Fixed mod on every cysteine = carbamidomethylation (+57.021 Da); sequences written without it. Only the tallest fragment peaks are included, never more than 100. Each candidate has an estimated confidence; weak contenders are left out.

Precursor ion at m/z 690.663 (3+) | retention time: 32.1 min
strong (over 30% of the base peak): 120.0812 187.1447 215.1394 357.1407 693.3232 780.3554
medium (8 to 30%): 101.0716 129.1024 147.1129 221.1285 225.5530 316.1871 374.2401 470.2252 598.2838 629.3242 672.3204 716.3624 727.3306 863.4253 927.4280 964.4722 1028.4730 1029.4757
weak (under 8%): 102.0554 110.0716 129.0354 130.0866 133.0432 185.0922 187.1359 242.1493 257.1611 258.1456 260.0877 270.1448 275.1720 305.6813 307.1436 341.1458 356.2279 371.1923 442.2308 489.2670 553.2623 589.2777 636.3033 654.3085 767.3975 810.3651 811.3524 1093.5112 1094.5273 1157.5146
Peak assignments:
y1 +K 147.1129
y3 +QV 374.2401
y4 +D 489.2670
y5 +M[Oxidation] 636.3033
y6 +G 693.3232
y7 +S 780.3554
y8 +F 927.4280
y9 +T 1028.4730
y10 +E 1157.5146
b2 +TL 215.1394
b3 +T 316.1871
b7 672.3204
y1-H2O 129.1024
y1-NH3 130.0866
y3-H2O 356.2279
y6-CH4SO 629.3242
y7-CH4SO 716.3624
y8-CH4SO 863.4253
y9-CH4SO 964.4722
y10-CH4SO 1093.5112
b7-H2O 654.3085
b8-H2O 767.3975
a2 187.1447
internal PS 185.0922
internal LQ 242.1493
internal SGD 260.0877
internal PSGD 357.1407
internal LQE 371.1923
internal PSGDL 470.2252
internal PSGDLQ 598.2838
imm Q 101.0716
imm E 102.0554
imm F 120.0812
y9 iso1 1029.4757
Possible peptides:
  TLTPSGDLQETFSGM[Oxidation]DQVK [95%]
Calculated mass: 2068.9623 Da; Matched intensity: 86%; Backbone bonds with an ion: 12 of 18; From protein: Presequence protease, mitochondrial (Pitrm1, Q8K411); Species: Mus musculus; Residues the ladder does not order: T1-L2, P4-D7, L8-Q9, Q17-V18

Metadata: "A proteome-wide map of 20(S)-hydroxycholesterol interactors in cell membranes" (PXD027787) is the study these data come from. This one is from Mus musculus. The sample: strain: NIH3T3; material: cell lysate; extract: biotinylated 20(S)-hydroxycholesterol probe pulldown. Cleavage enzyme: trypsin. Peptides were fragmented with HCD.